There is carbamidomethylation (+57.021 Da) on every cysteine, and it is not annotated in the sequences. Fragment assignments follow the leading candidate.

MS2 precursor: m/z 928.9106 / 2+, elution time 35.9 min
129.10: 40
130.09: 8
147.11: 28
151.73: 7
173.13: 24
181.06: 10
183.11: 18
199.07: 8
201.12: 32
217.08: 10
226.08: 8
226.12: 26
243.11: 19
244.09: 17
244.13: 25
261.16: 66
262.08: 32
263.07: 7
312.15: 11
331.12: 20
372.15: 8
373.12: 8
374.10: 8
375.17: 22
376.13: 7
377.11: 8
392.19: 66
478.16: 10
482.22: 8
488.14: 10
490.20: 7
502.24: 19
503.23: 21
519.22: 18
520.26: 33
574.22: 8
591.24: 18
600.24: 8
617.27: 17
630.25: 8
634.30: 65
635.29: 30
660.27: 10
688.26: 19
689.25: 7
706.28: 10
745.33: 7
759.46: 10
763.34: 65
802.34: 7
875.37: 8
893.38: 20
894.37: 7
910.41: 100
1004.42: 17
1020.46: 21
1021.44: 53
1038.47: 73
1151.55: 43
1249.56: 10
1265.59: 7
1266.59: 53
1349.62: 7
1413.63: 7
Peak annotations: y1 +K = 147.11, y2 +N = 261.16, y3 +M = 392.19, y4 +Q = 520.26, y5 +N = 634.30, y6 +E = 763.34, y7 +F = 910.41, y8 +Q = 1038.47, y9 +L = 1151.55, y10 +N(deam) = 1266.59, y11 +M(ox) = 1413.63, b2 +IS = 201.12, b5 +ENM(ox) = 591.24, b6 +N(deam) = 706.28, y1-H2O = 129.10, y1-NH3 = 130.09, y2-NH3 = 244.13, y3-NH3 = 375.17, y4-H2O = 502.24, y4-NH3 = 503.23, y5-NH3 = 617.27, y6-H2O = 745.33, y7-NH3 = 893.38, y8-H2O = 1020.46, y8-NH3 = 1021.44, y10-NH3 = 1249.56, y11-CH4SO = 1349.62, b2-H2O = 183.11, b3-H2O = 312.15, b5-NH3 = 574.22, b6-H2O = 688.26, b6-NH3 = 689.25, a2 = 173.13, int SE-H2O = 199.07, int SE = 217.08, int EN-H2O = 226.08, int NQ = 243.11, int EN = 244.09, int NM(ox) = 262.08, int M(ox)N(deam) = 263.07, int SEN = 331.12, int ENQ = 372.15, int NM(ox)N(deam) = 377.11, int SENM(ox) = 478.16, int NM(ox)N(deam)L = 490.20, int QFEN = 519.22
Possible peptides: {"ISENM(ox)N(deam)LQFENQMNK": "high, 95%"}
Molecular formula: C76H121N21O29S2; Precursor mass error: -0.8 ppm; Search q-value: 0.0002; Source protein: Cell division cycle and apoptosis regulator protein 1 (CCAR1, Q8IX12); Location: 1099-1113; Taxon: Homo sapiens; Neutral mass: 1855.807 Da

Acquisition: The sample: material: SDS-PAGE gel band of immunoprecipitate; treatment: immunoprecipitation with monoclonal antibody; extract: antibody pull-down, in-gel digest. The proteins underwent trypsin digestion. The spectra were recorded with HCD fragmentation.